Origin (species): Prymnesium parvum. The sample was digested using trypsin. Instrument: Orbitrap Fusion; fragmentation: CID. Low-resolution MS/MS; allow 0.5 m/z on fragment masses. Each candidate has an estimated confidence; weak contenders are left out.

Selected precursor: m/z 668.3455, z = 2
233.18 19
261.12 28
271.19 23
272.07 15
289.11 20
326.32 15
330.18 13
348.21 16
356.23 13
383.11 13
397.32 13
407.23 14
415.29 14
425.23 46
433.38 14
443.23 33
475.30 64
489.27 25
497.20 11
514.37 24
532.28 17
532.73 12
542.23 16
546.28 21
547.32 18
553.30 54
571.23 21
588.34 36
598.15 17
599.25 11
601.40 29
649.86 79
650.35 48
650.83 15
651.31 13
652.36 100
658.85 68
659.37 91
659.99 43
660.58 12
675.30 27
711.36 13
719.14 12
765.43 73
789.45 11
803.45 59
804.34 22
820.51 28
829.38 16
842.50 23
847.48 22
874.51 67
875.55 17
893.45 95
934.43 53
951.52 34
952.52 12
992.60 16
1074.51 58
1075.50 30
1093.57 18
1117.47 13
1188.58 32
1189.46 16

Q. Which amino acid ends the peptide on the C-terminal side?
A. Arginine, symbol R.

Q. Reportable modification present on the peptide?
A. No, there is none to report.

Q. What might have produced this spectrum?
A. ELTVQIYNEAR, probability 0.99

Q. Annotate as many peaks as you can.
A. 415.29 (a4+); 425.23 (b4-H2O+); 443.23 (b4+); 489.27 (y4+); 553.30 (b5-H2O+); 571.23 (b5+); 652.36 (y5+); 659.37 (precursor-H2O++); 765.43 (y6+); 829.38 (b7-H2O+); 847.48 (b7+); 893.45 (y7+); 992.60 (y8+); 1093.57 (y9+)